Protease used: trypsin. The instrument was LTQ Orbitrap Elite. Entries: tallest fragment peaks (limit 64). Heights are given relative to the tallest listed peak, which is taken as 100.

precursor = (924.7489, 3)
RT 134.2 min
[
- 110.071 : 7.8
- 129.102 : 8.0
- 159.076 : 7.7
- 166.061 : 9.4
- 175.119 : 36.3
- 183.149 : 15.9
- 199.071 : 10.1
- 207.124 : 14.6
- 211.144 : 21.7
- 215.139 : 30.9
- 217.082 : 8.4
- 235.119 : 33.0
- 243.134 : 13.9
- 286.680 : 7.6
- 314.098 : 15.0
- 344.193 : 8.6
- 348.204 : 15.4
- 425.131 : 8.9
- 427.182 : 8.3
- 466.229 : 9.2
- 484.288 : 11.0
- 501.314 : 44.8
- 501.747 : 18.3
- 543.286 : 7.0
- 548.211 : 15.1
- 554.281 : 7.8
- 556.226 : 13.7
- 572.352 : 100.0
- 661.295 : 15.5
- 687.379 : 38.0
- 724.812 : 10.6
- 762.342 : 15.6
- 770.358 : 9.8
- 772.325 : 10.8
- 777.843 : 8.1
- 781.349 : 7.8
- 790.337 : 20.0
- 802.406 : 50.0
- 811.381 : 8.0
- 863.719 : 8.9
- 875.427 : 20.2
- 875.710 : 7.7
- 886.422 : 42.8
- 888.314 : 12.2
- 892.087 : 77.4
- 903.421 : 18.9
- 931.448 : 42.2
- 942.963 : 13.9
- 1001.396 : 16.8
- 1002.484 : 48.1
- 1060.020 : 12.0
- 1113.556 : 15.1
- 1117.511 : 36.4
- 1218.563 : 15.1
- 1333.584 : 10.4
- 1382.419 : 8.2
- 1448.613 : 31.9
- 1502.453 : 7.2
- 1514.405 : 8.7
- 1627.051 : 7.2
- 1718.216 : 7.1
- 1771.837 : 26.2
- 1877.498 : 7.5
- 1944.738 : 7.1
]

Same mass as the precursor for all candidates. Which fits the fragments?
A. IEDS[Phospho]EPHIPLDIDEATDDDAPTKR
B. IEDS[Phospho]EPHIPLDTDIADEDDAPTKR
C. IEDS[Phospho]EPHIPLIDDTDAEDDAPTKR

C; IEDS[Phospho]EPHIPLIDDTDAEDDAPTKR. Matching b and y ions: 18 for A, 18 for B and 25 for C.

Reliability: very high
What each peak is:
  572.352 y5
  892.087 parent-H3PO4³⁺
  802.406 y7
  1002.484 y9
  501.314 y4
  886.422 y16²⁺
  931.448 y8
  687.379 y6
  1117.511 y10
  175.119 y1
  235.119 int. PH
  1448.613 y13
  215.139 a2
  1771.837 y16
  211.144 int. IP
  790.337 b7-H3PO4
  903.421 b8-H3PO4
  501.747 y9²⁺
  1001.396 b8
  183.149 int. IP-CO
  348.204 int. PHI
  1113.556 b10-H3PO4
  1218.563 y11
  207.124 int. PH-CO
  942.963 y17²⁺
  243.134 b2
  556.226 b5-H3PO4
  888.314 b7
  1060.020 y19²⁺
  484.288 y4-NH3
  724.812 y13²⁺
  1333.584 y12
  199.071 int. DT-H2O
  466.229 y8²⁺
  344.193 y6²⁺
  217.082 int. DT
  427.182 b4-H3PO4
  777.843 b13²⁺
  554.281 int. PLIDD
  781.349 y14²⁺
  110.071 immonium H
  286.680 y5²⁺